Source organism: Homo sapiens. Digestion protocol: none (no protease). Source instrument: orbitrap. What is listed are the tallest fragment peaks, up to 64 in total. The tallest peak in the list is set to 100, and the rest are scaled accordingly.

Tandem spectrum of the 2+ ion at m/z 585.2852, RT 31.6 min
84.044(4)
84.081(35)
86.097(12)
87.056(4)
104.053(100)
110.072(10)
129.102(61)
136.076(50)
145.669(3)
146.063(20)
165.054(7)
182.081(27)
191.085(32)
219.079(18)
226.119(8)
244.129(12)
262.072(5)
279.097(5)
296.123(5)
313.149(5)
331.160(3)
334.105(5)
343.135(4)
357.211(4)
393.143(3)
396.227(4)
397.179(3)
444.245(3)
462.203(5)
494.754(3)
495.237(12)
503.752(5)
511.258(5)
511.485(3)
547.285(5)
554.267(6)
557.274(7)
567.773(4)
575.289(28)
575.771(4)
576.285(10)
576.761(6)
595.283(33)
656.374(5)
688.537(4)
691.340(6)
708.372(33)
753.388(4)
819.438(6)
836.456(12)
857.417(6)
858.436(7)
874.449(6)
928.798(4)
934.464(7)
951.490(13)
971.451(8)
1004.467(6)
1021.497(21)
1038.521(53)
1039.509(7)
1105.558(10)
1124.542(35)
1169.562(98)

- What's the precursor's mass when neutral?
  1168.556 Da, obtained as 2 × (m/z − 1.00728).

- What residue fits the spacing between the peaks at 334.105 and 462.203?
  A residue mass of 128.095, that of lysine (K), matches the observed gap of 128.098.

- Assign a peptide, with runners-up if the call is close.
  MSDKLKGNNY (confidence 99%)

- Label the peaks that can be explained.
  182.08 is y1; 296.12 is y2; 595.28 is y5; 708.37 is y6; 836.46 is y7; 951.49 is y8; 1038.52 is y9; 219.08 is b2; 334.11 is b3; 462.20 is b4; 575.29 is b5; 874.45 is b8; 494.75 is b9 2+; 279.10 is y2-NH3; 393.14 is y3-NH3; 691.34 is y6-NH3; 819.44 is y7-NH3; 934.46 is y8-NH3; 1021.50 is y9-NH3; 511.26 is y9-NH3 2+; 557.27 is b5-H2O; 857.42 is b8-NH3; 971.45 is b9-NH3; 191.09 is a2; 576.29 is parent-H2O 2+; 576.76 is parent-NH3 2+; 1169.56 is parent; 244.13 is internal DK; 313.15 is internal SDK-H2O; 331.16 is internal SDK; 357.21 is internal DKL; 444.25 is internal SDKL; 84.08 is imm(K-NH3); 86.10 is imm(L/I); 87.06 is imm(N); 104.05 is imm(M); 136.08 is imm(Y)